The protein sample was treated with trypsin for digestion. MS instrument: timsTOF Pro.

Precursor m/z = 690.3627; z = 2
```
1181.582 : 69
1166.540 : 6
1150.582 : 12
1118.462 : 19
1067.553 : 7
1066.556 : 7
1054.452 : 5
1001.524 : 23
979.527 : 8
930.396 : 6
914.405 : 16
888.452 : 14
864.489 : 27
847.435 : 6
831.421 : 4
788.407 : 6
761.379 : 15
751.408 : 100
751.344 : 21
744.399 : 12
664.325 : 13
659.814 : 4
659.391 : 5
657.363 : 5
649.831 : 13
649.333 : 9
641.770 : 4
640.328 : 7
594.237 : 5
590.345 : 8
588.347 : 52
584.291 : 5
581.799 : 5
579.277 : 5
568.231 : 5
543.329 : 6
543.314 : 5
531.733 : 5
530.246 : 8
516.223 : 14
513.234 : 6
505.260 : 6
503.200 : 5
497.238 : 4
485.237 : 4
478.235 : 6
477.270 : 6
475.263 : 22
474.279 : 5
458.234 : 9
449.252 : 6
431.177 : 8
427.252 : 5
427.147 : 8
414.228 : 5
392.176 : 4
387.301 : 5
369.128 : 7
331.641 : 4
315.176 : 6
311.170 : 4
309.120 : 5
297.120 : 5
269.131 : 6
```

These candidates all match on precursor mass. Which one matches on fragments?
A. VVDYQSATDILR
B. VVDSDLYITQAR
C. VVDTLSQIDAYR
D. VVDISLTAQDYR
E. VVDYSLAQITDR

VVDSDLYITQAR, choice B. Looking at matched b and y ions, we get 2 for A, 8 for B, 2 for C, 3 for D and 2 for E.

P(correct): 99%
Peak annotations: y4 at 475.263 | y5 at 588.347 | y6 at 751.408 | y7 at 864.489 | y8 at 979.527 | y9 at 1066.556 | y10 at 1181.582 | b5 at 516.223 | y4-NH3 at 458.234 | DSDL internal at 431.177 | y9 isotope at 1067.553